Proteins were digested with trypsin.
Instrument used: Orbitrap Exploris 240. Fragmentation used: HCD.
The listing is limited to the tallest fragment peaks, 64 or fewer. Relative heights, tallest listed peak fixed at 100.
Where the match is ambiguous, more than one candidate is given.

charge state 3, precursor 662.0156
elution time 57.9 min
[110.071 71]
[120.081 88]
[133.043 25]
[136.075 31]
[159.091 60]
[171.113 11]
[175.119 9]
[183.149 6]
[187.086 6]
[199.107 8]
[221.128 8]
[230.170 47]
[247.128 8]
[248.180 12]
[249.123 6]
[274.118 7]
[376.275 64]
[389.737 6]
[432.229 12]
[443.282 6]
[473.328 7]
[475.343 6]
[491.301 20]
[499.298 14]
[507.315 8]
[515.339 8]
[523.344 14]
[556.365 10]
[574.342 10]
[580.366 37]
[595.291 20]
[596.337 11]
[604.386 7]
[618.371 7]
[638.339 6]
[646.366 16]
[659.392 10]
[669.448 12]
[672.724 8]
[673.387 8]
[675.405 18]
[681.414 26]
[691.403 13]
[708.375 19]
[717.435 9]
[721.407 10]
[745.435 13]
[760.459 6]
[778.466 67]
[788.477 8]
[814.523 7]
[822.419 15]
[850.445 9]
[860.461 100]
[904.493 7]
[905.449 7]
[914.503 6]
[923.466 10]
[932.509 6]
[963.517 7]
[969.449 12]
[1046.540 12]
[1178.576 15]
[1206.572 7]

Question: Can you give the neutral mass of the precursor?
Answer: Neutral mass = 3 × (m/z − 1.00728) = 1983.025 Da.

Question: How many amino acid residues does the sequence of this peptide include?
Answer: It contains 14 residues.

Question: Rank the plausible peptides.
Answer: RTIQFVDWC(+57.02)PTGFK(+229.16)
Confidence in the match: very high

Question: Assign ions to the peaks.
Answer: 376.28 = y1 +K(+229.16); 523.34 = y2 +F; 580.37 = y3 +G; 681.41 = y4 +T; 778.47 = y5 +P; 389.74 = y5++; 499.30 = b4; 646.37 = b5 +F; 745.44 = b6 +V; 860.46 = b7 +D; 1046.54 = b8 +W; 1206.57 = b9 +C(+57.02); 760.46 = y5-H2O; 618.37 = a5; 717.44 = a6; 1178.58 = a9; 171.11 = PT-CO internal; 199.11 = PT internal; 120.08 = immonium F; 133.04 = immonium C(cam); 159.09 = immonium W; 230.17 = whole tag

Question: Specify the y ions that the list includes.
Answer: y1, y2, y3, y4 and y5.

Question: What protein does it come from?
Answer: Tubulin alpha-1A chain (Tuba1a, P68369), residues 339 to 352 (shared; other genes: 4).

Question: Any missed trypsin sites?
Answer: After R1; 1 in total.